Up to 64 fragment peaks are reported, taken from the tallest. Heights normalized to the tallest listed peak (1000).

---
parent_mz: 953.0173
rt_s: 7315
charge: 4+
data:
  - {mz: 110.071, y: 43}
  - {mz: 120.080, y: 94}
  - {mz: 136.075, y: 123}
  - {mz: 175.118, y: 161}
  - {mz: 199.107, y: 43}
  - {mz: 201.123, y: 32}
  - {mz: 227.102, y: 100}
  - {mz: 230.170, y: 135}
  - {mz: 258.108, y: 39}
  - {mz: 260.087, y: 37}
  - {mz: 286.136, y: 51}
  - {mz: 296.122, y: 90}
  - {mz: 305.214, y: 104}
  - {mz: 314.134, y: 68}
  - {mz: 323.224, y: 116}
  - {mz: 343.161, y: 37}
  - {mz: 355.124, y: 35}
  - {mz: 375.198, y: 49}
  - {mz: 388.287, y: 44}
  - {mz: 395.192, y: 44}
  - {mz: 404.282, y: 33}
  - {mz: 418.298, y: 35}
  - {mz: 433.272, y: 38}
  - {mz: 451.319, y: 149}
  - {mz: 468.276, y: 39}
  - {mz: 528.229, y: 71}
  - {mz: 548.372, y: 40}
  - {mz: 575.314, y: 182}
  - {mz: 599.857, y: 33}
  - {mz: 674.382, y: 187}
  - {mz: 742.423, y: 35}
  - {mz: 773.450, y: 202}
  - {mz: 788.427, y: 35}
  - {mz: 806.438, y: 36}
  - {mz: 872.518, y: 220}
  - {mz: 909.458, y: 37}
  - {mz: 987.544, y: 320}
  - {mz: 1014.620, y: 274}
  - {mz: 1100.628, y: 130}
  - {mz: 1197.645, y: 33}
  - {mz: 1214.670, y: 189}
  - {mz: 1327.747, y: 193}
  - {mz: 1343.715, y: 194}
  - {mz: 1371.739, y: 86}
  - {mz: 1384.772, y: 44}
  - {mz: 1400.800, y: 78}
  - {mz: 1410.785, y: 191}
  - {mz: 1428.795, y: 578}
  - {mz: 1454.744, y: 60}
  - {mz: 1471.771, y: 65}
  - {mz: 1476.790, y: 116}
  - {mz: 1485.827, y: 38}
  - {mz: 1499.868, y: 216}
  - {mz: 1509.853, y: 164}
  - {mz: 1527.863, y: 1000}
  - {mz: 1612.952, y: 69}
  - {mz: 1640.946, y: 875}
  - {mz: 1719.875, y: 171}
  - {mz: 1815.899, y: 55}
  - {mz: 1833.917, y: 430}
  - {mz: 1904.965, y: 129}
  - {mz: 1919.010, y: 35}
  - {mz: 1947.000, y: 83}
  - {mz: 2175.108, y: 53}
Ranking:
- [TMTpro]-YNK[TMTpro]PSETVIPESVDGLQENLDVVVSLAER 99%
Molecular formula: C155[13C]14H276N38[15N]4O56 | Monoisotopic mass: 3808.0391 Da | Precursor mass error: +0.2 ppm | Share of listed intensity explained: 74% | Protein's organism: Mus musculus | Measured neutral mass: 3808.040 Da | Stretches of unproven order: N2-K3, P4-S5, P10-L16, S25-L26, A27-E28
Ion assignments: 1527.863 is b8; 1640.946 is b9; 1428.795 is b7; 987.544 is y9; 1014.620 is b3; 872.518 is y8; 1499.868 is a8; 773.450 is y7; 1343.715 is y12; 1327.747 is b6; 1410.785 is b7-H2O; 1214.670 is y11; 674.382 is y6; 575.314 is y5; 1509.853 is b8-H2O; 175.118 is y1; 1100.628 is y10; 136.075 is immonium Y; 305.214 is cleaved tag; 227.102 is PE internal; 296.122 is PSE-H2O internal; 1400.800 is a7; 528.229 is PESVD internal; 1612.952 is a9; 314.134 is PSE internal; 1471.771 is y13; 1454.744 is y13-NH3; 375.198 is y3; 199.107 is PE-CO internal; 468.276 is b1; 258.108 is QE internal; 343.161 is NLD internal; 1197.645 is y11-NH3; 599.857 is b5^2; 201.123 is TV internal

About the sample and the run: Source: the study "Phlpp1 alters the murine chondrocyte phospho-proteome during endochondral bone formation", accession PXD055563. The origin of the sample is Mus musculus. Conditions of this sample: material: chondrocytes; extract: total protein (unenriched); fraction: 01. Protease for the digest: trypsin. Acquisition instrument: Orbitrap Fusion Lumos.